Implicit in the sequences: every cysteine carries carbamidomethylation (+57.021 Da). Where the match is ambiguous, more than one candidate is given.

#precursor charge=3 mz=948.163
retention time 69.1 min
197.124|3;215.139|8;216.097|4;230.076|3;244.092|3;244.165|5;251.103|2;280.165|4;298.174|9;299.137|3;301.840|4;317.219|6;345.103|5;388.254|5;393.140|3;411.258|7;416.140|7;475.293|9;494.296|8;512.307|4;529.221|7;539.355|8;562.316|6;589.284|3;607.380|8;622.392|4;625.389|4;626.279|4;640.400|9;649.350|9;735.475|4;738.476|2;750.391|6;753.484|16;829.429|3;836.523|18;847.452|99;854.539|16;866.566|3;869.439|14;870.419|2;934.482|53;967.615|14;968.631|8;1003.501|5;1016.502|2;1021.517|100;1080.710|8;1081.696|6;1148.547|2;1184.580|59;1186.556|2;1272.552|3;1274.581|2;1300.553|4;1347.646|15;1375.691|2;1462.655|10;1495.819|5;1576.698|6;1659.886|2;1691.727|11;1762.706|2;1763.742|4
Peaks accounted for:
m/z 215.139: b_2
m/z 216.097: internal SAG
m/z 230.076: internal DN
m/z 251.103: internal YS
m/z 280.165: internal PVT-H2O
m/z 298.174: internal PVT
m/z 317.219: y_3
m/z 345.103: internal DND
m/z 388.254: y_4
m/z 393.140: internal NDY
m/z 411.258: internal PVTL
m/z 416.140: internal ADND
m/z 475.293: y_5
m/z 512.307: internal PVTLT
m/z 539.355: b_5
m/z 562.316: y_6
m/z 622.392: b_6-H2O
m/z 625.389: internal PVTLTI
m/z 640.400: b_6
m/z 649.350: y_7
m/z 735.475: b_7-H2O
m/z 750.391: y_8
m/z 753.484: b_7
m/z 829.429: y_9-H2O
m/z 836.523: b_8-H2O
m/z 847.452: y_9
m/z 854.539: b_8
m/z 934.482: y_10
m/z 967.615: b_9
m/z 1003.501: y_11-H2O
m/z 1021.517: y_11
m/z 1080.710: b_10
m/z 1184.580: y_12
m/z 1347.646: y_13
m/z 1462.655: y_14
m/z 1495.819: b_14
m/z 1576.698: y_15
m/z 1691.727: y_16
Top candidate: TLKPVTLTILADNDYYSSPTSSSAGIK
Assignment confidence: 0.99
Alternatives: nothing close
Molecular formula: C126H204N30O44 | Share of listed intensity explained: 84% | Bonds covered: 21 of 26 | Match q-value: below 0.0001 | Taxon: Sordaria macrospora | Precursor neutral mass: 2841.467 Da

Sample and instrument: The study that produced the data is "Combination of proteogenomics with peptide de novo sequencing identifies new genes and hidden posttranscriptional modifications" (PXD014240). organism=Sordaria macrospora. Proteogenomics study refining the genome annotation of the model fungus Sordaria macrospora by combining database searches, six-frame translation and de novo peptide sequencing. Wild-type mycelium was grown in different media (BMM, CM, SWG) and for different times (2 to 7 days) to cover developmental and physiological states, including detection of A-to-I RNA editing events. The proteins were cleaved with trypsin.